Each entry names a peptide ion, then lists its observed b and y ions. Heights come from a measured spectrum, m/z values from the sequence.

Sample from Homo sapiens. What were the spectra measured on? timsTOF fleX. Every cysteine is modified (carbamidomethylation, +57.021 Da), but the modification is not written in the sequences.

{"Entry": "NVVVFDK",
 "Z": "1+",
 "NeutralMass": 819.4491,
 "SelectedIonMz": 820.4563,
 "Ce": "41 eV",
 "peaks": [[313.187,460,"b3"],[409.208,796,"y3"],[412.255,584,"b4"],[508.277,1000,"y4"],[559.324,522,"b5"],[607.345,646,"y5"],[674.351,664,"b6"],[706.413,522,"y6"]]}

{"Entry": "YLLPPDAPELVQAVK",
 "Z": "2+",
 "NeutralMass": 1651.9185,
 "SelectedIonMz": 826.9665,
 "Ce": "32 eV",
 "peaks": [[277.155,590,"b2"],[390.239,1000,"b3"],[770.408,916,"b7"],[883.525,482,"y8"],[1166.642,301,"y11"],[1208.656,470,"b11"],[1263.694,506,"y12"]]}

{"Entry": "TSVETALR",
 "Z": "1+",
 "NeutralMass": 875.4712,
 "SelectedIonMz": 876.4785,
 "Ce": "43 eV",
 "peaks": [[460.288,659,"y4"],[518.246,110,"b5"],[589.283,494,"b6"],[589.330,670,"y5"],[702.367,1000,"b7"]]}

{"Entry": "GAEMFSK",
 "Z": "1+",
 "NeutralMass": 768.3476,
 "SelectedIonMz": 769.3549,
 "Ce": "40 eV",
 "peaks": [[234.145,688,"y2"],[381.213,97,"y3"],[512.254,914,"y4"],[536.217,903,"b5"],[623.249,333,"b6"],[641.296,1000,"y5"]]}